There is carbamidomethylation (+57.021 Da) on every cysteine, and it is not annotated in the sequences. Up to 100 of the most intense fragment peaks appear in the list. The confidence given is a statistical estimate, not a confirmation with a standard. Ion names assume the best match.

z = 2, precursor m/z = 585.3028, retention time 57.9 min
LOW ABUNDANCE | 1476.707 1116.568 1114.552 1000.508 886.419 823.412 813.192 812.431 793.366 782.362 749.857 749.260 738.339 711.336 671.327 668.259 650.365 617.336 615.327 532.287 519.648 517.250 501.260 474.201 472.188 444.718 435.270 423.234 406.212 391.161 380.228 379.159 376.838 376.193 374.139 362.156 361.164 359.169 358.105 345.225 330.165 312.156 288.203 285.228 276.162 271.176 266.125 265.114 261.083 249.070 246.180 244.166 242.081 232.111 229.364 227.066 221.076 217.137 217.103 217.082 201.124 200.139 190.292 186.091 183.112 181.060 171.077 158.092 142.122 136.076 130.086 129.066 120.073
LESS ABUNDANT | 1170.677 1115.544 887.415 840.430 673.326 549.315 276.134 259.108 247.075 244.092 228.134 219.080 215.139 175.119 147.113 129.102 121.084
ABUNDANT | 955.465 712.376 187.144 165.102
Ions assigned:
ion	m/z
immonium Y	136.076
y1-NH3	158.092
y1	175.119
a2	187.144
b2	215.139
internal-DQ	244.092
y2-NH3	271.176
y2	288.203
b3-H2O	312.156
b3	330.165
y3	435.270
y4-NH3	532.287
y4	549.315
y5	712.376
y6-NH3	823.412
y6	840.430
y7	955.465
Candidate: TLDQYNFLR
Estimated probability: 99%
PTMs: none | Error: +2.9 ppm | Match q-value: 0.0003 | Protein match: Stearoyl-CoA desaturase (PF3D7_0511200, Q8I0W9) | Position in protein: 929-937 | Organism: Plasmodium falciparum | Measured neutral mass: 1168.591 Da | Order not shown by the fragments: T1-L2

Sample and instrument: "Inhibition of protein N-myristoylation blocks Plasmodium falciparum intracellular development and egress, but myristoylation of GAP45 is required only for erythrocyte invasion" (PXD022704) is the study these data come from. Biological source: Plasmodium falciparum 3D7. Sample conditions: strain: 3D7; material: schizont-stage parasites (saponin-lysed infected erythrocytes); treatment: vehicle (DMSO); time: 11 hours labelling, 34 to 45 hours post-invasion; medium: RPMI 1640 with Albumax II; extract: YnMyr-labelled proteins, neutravidin enriched. Protease: trypsin. Spectra from Q Exactive.